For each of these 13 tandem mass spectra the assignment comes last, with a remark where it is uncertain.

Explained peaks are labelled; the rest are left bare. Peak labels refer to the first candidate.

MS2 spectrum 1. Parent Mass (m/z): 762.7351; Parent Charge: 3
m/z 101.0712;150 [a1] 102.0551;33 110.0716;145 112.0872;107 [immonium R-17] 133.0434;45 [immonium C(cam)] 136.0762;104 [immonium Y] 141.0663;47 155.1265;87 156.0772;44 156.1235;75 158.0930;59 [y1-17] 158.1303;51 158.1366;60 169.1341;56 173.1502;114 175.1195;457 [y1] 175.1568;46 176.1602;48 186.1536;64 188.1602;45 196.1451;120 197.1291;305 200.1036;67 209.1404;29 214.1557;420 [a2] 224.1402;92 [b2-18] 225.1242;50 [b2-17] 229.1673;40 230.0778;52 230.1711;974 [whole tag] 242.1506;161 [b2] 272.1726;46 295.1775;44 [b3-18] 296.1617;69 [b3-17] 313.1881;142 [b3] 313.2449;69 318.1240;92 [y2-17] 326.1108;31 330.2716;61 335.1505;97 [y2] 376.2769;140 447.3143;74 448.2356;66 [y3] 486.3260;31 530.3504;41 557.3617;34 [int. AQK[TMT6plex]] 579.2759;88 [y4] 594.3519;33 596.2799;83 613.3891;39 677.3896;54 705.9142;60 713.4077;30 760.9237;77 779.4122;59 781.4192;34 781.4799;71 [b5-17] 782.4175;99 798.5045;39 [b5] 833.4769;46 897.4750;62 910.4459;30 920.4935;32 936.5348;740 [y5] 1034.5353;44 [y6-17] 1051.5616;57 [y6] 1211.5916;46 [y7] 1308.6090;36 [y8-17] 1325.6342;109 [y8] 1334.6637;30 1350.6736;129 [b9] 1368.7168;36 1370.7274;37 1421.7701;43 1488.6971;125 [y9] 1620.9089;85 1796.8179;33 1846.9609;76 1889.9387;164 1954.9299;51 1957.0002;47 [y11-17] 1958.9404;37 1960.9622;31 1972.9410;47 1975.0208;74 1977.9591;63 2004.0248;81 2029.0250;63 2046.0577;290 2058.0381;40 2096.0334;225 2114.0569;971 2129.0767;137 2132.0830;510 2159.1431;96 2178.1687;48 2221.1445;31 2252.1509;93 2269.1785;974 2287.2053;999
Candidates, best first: {"QLAQK[TMT6plex]YNC[Carbamidomethyl]DK[TMT6plex]MIC[Carbamidomethyl]R": "99%"}
Chemical formula: C91[13C]8H166N26[15N]2O27S3
Monoisotopic mass: 2285.1848 Da
Mass error: -0.6 ppm
Species: Homo sapiens
Order not shown by the fragments: Q1-L2, Q4-K5

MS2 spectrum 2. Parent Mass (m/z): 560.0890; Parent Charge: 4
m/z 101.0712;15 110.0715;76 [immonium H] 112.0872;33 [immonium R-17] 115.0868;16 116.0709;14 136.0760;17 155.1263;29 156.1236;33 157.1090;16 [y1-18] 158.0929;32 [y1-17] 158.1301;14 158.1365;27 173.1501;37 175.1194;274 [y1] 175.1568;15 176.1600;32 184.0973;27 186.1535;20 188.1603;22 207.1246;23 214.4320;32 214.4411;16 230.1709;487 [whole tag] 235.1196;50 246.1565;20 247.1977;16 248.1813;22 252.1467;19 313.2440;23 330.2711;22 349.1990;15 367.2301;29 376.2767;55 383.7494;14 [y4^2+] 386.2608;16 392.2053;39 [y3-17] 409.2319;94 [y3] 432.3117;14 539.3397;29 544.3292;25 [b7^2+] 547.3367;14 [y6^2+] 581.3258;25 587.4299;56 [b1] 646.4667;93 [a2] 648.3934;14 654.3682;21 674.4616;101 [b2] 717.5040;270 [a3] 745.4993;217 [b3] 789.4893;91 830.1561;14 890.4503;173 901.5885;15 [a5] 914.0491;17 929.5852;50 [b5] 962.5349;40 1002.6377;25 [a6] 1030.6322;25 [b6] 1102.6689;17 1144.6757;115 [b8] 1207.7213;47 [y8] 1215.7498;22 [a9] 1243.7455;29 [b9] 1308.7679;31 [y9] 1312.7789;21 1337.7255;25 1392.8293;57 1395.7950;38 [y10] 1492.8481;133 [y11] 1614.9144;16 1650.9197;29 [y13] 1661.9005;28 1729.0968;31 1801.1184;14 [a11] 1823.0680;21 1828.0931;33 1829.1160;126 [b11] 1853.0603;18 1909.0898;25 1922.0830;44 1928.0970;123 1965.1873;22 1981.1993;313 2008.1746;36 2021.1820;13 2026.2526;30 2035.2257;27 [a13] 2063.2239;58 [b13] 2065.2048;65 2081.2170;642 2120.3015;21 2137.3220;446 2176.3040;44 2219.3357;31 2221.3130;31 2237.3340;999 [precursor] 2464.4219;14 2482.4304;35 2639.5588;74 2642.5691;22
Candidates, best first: {"[TMT6plex]-K[TMT6plex]SAPSTGGVK[Succinyl]K[TMT6plex]PHR": "90%"}
Chemical formula: C90[13C]12H172N25[15N]3O27
Monoisotopic mass: 2236.3260 Da
Mass error: +0.4 ppm
Species: Homo sapiens
Order not shown by the fragments: P12-H13

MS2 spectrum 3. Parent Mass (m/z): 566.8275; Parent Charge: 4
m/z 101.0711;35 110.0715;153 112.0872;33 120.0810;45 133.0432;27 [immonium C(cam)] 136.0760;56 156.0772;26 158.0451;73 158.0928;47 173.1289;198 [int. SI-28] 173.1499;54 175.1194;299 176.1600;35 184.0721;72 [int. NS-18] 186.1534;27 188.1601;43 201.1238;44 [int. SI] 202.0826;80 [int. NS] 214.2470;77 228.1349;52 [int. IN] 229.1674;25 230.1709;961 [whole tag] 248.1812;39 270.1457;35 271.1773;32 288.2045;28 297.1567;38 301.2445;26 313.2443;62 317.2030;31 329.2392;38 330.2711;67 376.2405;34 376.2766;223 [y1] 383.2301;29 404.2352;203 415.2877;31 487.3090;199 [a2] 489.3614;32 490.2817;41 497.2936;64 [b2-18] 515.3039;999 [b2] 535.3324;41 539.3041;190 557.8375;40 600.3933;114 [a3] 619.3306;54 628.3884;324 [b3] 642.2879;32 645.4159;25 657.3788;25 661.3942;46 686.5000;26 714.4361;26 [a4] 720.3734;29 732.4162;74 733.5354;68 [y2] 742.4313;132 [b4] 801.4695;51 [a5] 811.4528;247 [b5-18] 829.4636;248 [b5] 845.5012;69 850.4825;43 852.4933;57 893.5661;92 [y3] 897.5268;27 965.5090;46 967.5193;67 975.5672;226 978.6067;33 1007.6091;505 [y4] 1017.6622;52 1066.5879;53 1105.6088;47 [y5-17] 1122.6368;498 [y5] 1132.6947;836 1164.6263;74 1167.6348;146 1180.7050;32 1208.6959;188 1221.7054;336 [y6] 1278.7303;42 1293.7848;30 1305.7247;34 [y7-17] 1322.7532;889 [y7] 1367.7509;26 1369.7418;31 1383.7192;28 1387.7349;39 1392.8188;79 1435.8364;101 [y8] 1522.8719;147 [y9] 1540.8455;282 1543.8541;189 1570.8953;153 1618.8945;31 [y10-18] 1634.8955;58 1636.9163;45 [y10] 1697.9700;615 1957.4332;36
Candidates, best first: {"[TMT6plex]-GK[Succinyl]INSITVDNC[Carbamidomethyl]K[TMT6plex]K[TMT6plex]": "90%"}
Chemical formula: C89[13C]12H173N22[15N]3O30S
Monoisotopic mass: 2263.2815 Da
Mass error: -0.2 ppm
Species: Homo sapiens
Order not shown by the fragments: G1-K2

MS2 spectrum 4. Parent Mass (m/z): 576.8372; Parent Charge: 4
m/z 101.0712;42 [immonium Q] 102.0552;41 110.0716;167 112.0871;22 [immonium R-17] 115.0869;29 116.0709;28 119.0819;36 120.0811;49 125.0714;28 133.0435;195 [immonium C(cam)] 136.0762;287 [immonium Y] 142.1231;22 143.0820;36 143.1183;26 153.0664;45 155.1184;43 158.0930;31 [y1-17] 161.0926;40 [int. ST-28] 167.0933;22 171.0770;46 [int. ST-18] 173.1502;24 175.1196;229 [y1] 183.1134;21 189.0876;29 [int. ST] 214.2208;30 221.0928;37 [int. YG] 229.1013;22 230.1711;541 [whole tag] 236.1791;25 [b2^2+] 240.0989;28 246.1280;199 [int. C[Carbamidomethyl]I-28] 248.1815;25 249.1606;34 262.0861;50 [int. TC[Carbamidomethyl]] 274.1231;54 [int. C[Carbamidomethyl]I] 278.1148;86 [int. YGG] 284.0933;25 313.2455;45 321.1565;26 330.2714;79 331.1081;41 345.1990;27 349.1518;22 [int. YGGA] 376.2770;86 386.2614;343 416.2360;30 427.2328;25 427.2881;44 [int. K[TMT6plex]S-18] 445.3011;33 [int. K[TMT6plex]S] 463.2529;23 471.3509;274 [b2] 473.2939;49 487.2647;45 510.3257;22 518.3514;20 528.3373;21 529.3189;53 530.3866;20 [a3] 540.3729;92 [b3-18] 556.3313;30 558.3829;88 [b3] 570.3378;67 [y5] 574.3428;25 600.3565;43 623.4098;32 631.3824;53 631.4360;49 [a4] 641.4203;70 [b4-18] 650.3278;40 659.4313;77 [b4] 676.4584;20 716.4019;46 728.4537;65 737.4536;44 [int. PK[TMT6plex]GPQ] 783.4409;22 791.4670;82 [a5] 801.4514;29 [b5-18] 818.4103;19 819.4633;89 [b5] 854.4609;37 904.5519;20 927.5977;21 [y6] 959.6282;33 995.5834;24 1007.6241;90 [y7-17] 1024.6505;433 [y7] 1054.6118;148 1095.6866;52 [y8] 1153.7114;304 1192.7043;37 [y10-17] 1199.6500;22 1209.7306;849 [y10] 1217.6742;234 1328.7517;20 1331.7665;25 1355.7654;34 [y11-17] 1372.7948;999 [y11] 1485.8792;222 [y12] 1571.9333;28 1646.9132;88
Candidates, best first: {"LK[TMT6plex]STC[Carbamidomethyl]IYGGAPK[TMT6plex]GPQIR": "99%"}
Chemical formula: C97[13C]8H176N26[15N]2O27S
Monoisotopic mass: 2303.3190 Da
Mass error: +0.3 ppm
Order not shown by the fragments: L1-K2, G13-I16

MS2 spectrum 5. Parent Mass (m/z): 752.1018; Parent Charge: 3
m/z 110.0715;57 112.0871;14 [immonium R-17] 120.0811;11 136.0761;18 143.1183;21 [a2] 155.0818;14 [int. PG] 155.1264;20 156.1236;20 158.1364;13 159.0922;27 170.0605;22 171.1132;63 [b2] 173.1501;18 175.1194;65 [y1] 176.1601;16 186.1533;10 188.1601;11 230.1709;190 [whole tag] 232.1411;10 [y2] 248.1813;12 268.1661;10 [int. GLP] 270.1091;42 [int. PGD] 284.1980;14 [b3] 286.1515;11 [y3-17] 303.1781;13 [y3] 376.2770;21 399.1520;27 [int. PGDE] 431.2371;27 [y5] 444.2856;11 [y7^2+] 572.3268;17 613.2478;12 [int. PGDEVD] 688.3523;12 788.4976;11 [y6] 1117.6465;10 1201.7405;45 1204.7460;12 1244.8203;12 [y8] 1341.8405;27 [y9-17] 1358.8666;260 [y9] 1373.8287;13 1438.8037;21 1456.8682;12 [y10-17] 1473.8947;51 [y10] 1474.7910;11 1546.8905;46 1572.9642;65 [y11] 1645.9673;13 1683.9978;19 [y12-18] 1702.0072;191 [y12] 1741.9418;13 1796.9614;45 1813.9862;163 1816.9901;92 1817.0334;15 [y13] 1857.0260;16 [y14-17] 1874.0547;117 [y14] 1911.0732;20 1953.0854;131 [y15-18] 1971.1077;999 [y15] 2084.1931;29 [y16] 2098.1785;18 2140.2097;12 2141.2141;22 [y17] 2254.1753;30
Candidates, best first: {"LGLPGDEVDNK[TMT6plex]VK[TMT6plex]GAAGR": "99%"}
Chemical formula: C92[13C]8H170N26[15N]2O30
Monoisotopic mass: 2253.2847 Da
Mass error: -0.5 ppm
Species: Homo sapiens
Order not shown by the fragments: G14-A15

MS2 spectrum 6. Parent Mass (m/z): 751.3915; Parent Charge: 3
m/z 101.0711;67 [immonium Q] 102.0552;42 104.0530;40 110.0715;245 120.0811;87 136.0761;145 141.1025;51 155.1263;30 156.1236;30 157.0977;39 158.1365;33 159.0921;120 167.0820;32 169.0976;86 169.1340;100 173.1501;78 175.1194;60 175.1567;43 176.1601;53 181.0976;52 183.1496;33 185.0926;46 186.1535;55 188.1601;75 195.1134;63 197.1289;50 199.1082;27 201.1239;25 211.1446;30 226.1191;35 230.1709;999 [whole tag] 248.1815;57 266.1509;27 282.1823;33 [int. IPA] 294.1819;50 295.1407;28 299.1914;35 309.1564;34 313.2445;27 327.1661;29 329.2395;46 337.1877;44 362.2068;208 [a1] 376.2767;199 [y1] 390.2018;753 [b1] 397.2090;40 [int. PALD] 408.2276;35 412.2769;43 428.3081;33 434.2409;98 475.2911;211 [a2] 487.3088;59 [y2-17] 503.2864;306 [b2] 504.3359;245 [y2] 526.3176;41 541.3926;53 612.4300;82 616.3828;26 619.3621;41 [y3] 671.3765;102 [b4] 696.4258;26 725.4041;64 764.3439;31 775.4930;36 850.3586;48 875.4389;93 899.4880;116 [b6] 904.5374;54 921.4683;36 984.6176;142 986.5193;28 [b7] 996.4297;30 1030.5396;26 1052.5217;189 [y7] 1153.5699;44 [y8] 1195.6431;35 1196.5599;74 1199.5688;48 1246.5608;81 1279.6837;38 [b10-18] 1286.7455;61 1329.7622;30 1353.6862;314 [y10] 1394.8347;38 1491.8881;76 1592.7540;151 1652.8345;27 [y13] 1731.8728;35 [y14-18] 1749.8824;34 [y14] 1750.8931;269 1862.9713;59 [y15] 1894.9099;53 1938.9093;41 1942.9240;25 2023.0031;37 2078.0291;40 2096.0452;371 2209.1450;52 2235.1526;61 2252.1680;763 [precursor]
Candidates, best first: {"[TMT6plex]-C[Carbamidomethyl]IPALDSLTPANEDQK[TMT6plex] with a sodium ion in place of a proton (+21.982 Da); the site is not settled": "90%"}
Species: Homo sapiens

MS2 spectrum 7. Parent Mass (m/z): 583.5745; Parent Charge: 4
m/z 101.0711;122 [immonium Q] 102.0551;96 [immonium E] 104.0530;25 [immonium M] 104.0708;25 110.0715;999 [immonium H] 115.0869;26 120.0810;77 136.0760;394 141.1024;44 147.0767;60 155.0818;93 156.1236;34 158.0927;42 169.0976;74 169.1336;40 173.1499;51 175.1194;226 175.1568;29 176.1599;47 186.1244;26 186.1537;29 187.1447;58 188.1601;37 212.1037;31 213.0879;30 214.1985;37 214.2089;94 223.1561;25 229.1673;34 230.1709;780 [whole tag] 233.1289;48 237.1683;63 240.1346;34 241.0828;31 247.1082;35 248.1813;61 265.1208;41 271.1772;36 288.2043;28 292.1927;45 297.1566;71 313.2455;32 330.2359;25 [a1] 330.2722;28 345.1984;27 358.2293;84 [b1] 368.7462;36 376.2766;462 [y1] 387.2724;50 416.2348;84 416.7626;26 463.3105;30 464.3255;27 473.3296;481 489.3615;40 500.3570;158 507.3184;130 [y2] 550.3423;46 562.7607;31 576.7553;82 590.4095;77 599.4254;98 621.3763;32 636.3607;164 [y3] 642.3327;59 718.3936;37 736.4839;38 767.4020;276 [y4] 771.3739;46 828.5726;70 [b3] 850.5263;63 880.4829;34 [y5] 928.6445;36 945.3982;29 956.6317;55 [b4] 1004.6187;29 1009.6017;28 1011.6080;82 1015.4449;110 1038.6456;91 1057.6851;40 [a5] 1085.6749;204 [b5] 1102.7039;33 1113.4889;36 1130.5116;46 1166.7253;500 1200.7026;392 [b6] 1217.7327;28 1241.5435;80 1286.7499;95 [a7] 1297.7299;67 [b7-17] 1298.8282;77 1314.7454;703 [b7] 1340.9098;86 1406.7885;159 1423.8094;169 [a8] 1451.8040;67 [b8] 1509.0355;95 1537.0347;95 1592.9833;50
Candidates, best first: {"[TMT6plex]-QLK[TMT6plex]QEN[Deamidated]NHLMEMK[TMT6plex]": "80%", "[TMT6plex]-QLK[TMT6plex]QENN[Deamidated]HLMEMK[TMT6plex]": "15%"}
These differ only in where the modification sits.
Species: Homo sapiens

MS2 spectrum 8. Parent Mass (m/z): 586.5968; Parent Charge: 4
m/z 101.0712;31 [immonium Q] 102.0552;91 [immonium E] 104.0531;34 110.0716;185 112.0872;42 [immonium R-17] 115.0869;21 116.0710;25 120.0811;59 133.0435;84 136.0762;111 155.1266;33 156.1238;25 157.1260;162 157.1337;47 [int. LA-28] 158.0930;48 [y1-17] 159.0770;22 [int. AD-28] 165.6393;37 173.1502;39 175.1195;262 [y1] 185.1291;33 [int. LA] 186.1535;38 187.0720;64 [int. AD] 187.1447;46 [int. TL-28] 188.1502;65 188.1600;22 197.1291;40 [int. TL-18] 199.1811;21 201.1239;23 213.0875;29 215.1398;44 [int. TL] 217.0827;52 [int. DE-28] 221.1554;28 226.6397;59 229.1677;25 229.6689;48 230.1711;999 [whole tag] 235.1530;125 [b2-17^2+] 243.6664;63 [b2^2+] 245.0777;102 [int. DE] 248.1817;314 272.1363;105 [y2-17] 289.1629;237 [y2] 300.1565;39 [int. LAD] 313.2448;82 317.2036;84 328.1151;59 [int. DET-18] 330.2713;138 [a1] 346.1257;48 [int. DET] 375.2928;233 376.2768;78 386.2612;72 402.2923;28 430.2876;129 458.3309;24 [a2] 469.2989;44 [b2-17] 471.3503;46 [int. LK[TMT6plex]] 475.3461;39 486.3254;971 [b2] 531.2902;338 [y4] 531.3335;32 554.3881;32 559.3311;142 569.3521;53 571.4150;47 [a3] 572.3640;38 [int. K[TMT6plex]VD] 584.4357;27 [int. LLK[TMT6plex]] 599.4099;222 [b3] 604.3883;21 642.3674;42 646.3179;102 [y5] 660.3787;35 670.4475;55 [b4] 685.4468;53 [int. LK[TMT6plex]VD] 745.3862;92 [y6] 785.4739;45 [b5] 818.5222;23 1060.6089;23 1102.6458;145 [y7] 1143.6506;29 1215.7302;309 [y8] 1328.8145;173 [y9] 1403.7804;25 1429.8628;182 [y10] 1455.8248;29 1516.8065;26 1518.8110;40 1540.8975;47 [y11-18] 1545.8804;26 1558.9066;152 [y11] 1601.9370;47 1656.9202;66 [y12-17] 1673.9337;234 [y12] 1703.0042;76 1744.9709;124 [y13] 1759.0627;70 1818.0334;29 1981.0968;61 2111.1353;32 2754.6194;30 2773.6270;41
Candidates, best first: {"[TMT6plex]-KQLADETLLK[TMT6plex]VDLENR": "85%", "K[TMT6plex]QLADETLLK[TMT6plex]VDLENR": "15%"}
These differ only in where the modification sits.
Chemical formula: C97[13C]8H181N25[15N]2O32
Monoisotopic mass: 2342.3575 Da
Mass error: +0.3 ppm
Species: Homo sapiens
Order not shown by the fragments: K1-Q2, L13-E14

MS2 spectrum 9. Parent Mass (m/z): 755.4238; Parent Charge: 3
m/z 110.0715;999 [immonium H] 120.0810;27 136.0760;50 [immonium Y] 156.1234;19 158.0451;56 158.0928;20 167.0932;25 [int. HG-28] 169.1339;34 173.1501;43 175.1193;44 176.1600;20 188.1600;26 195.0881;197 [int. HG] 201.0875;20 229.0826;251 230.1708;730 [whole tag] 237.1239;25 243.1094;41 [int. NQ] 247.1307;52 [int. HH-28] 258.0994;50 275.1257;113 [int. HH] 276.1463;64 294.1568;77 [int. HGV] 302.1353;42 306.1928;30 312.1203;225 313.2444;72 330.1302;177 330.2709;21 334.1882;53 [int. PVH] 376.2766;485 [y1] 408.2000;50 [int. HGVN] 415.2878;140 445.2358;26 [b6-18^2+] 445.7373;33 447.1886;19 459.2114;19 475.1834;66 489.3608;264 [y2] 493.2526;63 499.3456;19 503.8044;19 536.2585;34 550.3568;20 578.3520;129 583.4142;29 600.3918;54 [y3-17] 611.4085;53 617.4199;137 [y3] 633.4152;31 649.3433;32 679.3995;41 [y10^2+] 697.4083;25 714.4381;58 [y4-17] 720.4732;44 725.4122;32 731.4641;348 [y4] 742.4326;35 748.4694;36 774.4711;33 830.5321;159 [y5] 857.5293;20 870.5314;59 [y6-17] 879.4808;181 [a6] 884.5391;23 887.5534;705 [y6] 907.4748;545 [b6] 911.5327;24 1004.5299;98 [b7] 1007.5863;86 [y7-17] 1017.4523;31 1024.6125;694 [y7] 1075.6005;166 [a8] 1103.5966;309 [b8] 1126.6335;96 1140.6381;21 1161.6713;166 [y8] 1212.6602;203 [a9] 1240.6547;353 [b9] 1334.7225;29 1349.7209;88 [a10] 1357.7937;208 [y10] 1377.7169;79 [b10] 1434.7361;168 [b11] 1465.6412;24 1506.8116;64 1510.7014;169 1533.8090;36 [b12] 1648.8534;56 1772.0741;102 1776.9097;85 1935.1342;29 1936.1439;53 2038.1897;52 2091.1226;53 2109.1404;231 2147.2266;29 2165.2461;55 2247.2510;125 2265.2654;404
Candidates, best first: {"[TMT6plex]-GATYGK[Succinyl]PVHHGVNQLK[TMT6plex]": "90%"}
Chemical formula: C96[13C]8H164N26[15N]2O28
Monoisotopic mass: 2263.2479 Da
Mass error: +0.7 ppm
Species: Homo sapiens
Order not shown by the fragments: G1-K6

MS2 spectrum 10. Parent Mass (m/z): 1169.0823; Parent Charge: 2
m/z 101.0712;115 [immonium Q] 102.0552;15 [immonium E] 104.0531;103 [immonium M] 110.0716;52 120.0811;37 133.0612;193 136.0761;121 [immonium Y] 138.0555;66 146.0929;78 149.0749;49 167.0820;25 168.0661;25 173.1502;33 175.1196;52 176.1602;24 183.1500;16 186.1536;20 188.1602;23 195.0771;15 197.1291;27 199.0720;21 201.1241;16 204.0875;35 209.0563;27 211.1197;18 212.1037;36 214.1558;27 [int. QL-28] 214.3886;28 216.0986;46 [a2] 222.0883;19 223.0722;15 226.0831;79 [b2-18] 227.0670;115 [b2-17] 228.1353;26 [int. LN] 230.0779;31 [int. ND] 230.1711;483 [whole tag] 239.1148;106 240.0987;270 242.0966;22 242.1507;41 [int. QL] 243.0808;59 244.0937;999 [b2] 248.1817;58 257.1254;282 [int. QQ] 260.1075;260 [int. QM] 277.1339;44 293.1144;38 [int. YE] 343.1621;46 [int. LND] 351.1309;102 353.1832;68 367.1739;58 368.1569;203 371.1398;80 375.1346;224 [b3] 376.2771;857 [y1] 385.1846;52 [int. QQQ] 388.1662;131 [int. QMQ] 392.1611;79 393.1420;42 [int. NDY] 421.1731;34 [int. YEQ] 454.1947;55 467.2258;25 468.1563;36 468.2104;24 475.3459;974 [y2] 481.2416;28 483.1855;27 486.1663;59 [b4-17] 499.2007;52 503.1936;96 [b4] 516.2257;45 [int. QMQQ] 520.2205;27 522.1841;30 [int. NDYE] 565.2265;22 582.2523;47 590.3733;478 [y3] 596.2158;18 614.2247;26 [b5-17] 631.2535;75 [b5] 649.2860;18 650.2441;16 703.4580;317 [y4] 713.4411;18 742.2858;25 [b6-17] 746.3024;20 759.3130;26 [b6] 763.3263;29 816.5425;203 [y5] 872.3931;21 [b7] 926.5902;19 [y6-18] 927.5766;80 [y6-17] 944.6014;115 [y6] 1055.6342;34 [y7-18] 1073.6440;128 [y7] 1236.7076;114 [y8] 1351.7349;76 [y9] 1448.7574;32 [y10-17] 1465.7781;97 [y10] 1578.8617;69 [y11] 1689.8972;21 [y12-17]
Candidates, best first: {"DQMQQQLNDYEQLLDVK[TMT6plex]": "99%"}
Chemical formula: C97[13C]4H162N25[15N]O35S
Monoisotopic mass: 2336.1521 Da
Mass error: -0.9 ppm
Species: Homo sapiens
Order not shown by the fragments: D1-Q2

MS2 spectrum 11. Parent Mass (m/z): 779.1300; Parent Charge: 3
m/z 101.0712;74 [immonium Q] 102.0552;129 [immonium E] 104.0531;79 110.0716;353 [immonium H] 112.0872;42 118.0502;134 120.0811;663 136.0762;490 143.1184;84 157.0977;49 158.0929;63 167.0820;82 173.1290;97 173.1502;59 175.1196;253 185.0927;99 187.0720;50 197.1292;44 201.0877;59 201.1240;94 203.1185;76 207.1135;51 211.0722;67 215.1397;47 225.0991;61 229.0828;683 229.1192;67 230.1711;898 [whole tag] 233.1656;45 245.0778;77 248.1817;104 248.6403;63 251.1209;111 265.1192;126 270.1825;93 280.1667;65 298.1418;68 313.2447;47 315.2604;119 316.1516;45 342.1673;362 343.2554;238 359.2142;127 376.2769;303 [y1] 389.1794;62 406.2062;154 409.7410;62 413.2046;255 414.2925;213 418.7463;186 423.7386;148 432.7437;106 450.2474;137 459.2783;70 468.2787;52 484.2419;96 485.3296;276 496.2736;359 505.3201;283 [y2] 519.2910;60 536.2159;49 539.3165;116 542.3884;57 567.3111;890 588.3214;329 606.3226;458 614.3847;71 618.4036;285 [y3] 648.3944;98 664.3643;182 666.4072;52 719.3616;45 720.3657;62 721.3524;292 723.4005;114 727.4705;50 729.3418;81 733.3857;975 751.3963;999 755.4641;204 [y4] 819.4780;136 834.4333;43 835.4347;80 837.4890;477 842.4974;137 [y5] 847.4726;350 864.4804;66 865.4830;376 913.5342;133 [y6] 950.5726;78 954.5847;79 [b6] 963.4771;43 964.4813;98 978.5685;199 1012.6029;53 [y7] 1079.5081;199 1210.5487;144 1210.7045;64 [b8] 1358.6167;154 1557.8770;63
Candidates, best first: {"[TMT6plex]-QLAALK[Succinyl]QQLVASHLEK[TMT6plex]": "30%", "anything else": "70%"}

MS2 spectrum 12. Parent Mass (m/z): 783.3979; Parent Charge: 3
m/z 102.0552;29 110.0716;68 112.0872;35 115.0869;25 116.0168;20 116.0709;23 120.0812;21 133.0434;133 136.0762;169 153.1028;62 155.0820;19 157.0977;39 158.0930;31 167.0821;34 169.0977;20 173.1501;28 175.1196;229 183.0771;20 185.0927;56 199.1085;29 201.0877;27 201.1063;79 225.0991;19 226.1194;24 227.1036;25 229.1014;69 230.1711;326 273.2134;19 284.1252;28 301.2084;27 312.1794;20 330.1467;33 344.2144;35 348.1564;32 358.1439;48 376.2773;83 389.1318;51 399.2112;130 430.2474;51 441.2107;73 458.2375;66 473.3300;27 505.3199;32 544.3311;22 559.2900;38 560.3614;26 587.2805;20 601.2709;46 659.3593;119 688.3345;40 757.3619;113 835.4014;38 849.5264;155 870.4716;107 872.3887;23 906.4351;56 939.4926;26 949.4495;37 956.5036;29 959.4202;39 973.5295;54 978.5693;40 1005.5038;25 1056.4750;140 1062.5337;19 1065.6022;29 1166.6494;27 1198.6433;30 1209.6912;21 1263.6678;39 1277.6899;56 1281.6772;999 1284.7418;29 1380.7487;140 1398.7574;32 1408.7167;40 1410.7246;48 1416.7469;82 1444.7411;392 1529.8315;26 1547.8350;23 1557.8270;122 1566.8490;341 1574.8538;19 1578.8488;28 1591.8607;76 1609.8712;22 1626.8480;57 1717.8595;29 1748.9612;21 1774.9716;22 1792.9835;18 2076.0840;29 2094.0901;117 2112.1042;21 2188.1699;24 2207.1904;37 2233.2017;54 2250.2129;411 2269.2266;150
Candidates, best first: no reliable match

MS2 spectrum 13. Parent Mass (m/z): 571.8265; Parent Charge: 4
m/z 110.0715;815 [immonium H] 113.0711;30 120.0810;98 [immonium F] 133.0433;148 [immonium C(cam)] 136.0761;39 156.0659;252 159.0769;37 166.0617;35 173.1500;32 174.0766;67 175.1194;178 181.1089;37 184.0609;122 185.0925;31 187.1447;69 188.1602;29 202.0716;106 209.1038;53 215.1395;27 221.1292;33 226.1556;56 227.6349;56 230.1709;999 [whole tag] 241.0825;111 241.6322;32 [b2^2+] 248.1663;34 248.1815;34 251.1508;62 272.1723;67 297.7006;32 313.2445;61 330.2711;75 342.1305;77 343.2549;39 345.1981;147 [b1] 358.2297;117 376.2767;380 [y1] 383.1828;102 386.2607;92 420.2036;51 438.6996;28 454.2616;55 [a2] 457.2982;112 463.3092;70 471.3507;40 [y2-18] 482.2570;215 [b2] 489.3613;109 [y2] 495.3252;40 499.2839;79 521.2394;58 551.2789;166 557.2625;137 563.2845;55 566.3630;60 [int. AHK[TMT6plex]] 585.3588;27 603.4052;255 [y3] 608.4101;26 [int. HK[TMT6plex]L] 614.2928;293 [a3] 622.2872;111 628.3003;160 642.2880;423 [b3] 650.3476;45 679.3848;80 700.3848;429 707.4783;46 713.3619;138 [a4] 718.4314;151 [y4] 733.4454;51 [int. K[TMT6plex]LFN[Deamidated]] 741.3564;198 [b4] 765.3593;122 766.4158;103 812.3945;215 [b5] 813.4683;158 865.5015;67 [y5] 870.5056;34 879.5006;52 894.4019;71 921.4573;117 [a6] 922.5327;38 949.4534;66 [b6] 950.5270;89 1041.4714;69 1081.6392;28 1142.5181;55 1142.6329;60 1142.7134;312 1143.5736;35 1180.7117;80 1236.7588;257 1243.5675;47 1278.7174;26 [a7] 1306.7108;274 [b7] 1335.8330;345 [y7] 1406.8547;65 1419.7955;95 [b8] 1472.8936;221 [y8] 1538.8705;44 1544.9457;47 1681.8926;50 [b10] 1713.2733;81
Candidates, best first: {"[TMT6plex]-DHC[Carbamidomethyl]VAHK[TMT6plex]LFN[Deamidated]NLK[TMT6plex]": "98%"}
Chemical formula: C94[13C]12H169N24[15N]3O26S
Monoisotopic mass: 2283.2766 Da
Mass error: +0.1 ppm
Order not shown by the fragments: none

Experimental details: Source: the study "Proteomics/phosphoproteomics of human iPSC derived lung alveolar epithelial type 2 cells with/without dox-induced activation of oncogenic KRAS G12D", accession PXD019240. The biological source of the sample is Homo sapiens. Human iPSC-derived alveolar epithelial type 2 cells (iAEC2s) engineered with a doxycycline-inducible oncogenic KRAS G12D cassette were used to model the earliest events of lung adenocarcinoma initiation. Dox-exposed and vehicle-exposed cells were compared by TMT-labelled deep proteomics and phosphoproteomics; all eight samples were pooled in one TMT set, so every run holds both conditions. Proteins were digested with trypsin. Acquisition was done on Q Exactive HF-X. Peaks come from MaxQuant's processed lists, in which most multiply charged fragments are given as 1+.